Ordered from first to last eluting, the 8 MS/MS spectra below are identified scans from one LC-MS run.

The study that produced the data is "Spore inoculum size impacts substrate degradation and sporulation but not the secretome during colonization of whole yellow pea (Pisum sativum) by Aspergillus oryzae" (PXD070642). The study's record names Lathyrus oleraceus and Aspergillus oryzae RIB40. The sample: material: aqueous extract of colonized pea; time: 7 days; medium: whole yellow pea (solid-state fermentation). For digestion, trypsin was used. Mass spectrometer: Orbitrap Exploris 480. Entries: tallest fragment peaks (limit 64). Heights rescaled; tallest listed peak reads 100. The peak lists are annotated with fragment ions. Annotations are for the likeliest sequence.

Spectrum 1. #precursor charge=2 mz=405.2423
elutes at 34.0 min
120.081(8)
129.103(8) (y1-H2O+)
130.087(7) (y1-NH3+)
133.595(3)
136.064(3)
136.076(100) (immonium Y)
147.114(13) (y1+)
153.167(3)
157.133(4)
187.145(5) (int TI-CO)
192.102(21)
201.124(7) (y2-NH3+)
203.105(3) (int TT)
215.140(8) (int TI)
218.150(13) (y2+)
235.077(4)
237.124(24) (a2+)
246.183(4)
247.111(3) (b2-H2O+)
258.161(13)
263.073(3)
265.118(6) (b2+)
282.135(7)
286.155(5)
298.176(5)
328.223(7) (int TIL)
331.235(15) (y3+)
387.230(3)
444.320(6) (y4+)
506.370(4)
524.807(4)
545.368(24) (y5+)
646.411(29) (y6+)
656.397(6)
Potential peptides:
1. YTTILAK	0.99

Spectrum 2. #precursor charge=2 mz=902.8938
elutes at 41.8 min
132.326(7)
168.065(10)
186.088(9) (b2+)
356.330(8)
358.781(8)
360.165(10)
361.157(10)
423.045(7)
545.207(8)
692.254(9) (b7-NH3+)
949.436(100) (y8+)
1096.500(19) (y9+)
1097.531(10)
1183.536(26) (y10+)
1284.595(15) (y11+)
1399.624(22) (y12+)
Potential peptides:
1. ANGYDTSFPAQGEEYR	0.90

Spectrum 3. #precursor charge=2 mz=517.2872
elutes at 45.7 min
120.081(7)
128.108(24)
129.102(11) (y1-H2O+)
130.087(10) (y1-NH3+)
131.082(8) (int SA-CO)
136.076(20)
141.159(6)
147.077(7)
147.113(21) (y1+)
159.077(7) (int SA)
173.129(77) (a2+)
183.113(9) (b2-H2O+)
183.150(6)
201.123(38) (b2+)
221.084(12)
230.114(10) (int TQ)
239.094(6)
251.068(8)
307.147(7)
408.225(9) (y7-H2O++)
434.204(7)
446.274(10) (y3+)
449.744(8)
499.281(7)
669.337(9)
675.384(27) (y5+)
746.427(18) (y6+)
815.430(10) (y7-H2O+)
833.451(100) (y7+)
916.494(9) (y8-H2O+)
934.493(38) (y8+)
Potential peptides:
1. VTSATQWLK	0.99

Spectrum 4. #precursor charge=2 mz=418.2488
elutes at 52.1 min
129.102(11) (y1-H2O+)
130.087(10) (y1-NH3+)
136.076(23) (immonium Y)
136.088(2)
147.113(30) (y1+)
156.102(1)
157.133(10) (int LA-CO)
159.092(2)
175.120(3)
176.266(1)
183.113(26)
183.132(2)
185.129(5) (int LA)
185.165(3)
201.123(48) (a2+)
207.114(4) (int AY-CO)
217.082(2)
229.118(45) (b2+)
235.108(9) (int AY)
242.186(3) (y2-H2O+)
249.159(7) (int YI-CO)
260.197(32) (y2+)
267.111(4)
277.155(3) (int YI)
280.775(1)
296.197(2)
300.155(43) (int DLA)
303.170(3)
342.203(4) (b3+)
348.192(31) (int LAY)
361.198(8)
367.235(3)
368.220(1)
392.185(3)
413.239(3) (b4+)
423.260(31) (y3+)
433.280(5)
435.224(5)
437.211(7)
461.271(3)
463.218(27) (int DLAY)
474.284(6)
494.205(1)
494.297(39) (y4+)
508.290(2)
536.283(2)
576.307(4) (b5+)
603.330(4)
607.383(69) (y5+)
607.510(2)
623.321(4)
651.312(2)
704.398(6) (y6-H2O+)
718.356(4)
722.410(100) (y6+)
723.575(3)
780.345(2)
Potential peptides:
1. LDLAYIK	0.99
Another precursor seems to contribute: HELGVDEIWR, 3+, precursor 418.55. Ions: 175.120 y1+; 267.111 b2+; 361.198 y2+; 437.211 b4+; 474.284 y3+; 536.283 b5+; 651.312 b6+; 718.356 y5+

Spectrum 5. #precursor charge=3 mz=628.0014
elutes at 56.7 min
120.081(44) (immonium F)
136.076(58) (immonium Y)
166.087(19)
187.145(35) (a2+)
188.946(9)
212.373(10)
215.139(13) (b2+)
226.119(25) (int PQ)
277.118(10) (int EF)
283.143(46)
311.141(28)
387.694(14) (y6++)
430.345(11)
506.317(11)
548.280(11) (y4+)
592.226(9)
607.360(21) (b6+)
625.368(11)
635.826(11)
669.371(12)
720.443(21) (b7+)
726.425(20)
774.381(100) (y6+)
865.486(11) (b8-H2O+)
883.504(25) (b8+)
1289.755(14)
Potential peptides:
1. TILAHAIYPQPEEFPR	0.90

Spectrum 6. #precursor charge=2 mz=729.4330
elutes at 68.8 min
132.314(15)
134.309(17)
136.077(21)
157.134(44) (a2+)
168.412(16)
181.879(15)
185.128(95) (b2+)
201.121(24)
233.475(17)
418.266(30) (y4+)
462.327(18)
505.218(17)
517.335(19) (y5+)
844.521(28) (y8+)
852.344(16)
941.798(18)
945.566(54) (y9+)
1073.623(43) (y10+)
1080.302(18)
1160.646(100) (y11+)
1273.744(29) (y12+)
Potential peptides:
1. LALSQTDLVVSALK	0.99

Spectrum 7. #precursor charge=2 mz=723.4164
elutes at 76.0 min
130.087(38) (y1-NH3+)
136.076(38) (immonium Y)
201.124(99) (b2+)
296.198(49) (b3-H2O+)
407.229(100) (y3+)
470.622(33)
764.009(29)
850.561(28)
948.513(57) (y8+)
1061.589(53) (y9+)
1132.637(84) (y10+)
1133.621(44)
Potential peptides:
1. ISIALEELGLPYK	0.90

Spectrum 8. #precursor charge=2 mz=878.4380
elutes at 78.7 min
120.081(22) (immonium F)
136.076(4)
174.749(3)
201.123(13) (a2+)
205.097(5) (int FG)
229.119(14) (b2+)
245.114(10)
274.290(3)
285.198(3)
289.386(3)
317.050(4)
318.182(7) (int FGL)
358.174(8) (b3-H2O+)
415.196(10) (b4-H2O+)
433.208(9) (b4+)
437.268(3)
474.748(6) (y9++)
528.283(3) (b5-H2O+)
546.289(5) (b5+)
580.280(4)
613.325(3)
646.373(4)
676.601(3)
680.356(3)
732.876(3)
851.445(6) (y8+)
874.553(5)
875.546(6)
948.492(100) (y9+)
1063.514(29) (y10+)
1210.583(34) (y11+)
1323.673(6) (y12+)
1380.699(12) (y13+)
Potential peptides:
1. EVFGLFDPGNTGFVTR	0.90